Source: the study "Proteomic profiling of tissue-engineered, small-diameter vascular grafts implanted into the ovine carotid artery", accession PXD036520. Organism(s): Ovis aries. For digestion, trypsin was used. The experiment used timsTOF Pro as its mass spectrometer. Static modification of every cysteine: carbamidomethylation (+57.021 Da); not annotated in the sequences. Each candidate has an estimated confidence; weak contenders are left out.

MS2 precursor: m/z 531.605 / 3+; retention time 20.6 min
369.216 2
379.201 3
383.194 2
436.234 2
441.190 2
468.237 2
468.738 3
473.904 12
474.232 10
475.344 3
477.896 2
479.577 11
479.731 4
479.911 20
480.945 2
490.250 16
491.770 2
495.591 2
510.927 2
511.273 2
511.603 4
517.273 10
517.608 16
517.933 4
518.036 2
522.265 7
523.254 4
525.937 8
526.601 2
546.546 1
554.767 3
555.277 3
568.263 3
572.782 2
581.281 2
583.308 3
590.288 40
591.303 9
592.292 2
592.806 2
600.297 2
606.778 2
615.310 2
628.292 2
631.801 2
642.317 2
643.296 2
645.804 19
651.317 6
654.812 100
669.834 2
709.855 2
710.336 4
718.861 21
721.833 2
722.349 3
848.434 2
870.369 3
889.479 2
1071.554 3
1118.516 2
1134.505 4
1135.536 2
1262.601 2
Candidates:
1. [+43.0058]-LKEAETRAEFAER (0.85)
2. something else (0.15)
Modifications: carbamylation on the N-terminus; Theoretical neutral mass: 1591.7954 Da; Intensity explained: 59%; Backbone bonds with an ion: 9 of 12; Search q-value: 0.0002; Measured neutral mass: 1591.793 Da; Order not shown by the fragments: T6-R7, F10-E12
Peak annotations: b7(2+) at 436.234, b4-17 at 468.237, y12(3+) at 479.577, y8(2+) at 490.250, y4 at 522.265, precursor-17(3+) at 525.937, y9(2+) at 554.767, y10-18(2+) at 581.281, y10(2+) at 590.288, y11-18(2+) at 645.804, y5 at 651.317, y11(2+) at 654.812, b12(2+) at 709.855, y12-17(2+) at 710.336, y12(2+) at 718.861, y6 at 722.349, b9 at 1071.554